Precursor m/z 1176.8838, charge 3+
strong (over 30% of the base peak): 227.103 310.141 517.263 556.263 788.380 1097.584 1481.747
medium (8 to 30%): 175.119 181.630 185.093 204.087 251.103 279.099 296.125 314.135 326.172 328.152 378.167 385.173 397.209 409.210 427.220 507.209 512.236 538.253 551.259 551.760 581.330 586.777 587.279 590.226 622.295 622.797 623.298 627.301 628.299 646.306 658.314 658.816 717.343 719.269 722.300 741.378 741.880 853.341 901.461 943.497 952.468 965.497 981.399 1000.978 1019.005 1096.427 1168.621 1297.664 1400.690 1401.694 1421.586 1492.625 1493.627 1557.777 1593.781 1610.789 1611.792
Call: DYVESQMQDPEVAPETVEPSEAPVLAAEPTGDK - 0.99
Mods: none
Calculated mass: 3527.6138 Da
Mass error: +4.5 ppm
Matched intensity: 72%
Cleavages seen: 19 of 32
Observed mass: 3527.630 Da
Assigned peaks:
y5: 517.263
y6: 646.306
y7: 717.343
y8: 788.380
y9: 901.461
y11: 1097.584
y12: 1168.621
y13: 1297.664
y15: 1481.747
y15²⁺: 741.378
y16: 1610.789
y20²⁺: 1019.005
b2: 279.099
b3: 378.167
b4: 507.209
b6: 722.300
b7: 853.341
b8: 981.399
b9: 1096.427
b12: 1421.586
b13: 1492.625
y6-H2O: 628.299
a2: 251.103
int PS: 185.093
int PE: 227.103
int EPS-H2O: 296.125
int PET-H2O: 310.141
int EPS: 314.135
int PEV: 326.172
int PET: 328.152
int PSEA: 385.173
int PEVA: 397.209
int PETV: 427.220
int PETVE: 556.263
int PVLAAE: 581.330
y15²⁺ 13C: 741.880
b13 13C: 1493.627
y16 13C: 1611.792

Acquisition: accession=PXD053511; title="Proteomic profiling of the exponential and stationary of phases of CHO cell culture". Organism: Cricetulus griseus. The sample: strain: CHO-K1GS (non-antibody producing); material: cell pellet; medium: CD FortiCHO with 4 mM L-glutamine; treatment: cycloheximide before harvest; dose: 100 µg/ml for 5 min; time: 96 h (exponential phase). Proteins were subjected to digestion with trypsin. Spectra from Orbitrap Eclipse, fragmentation method HCD.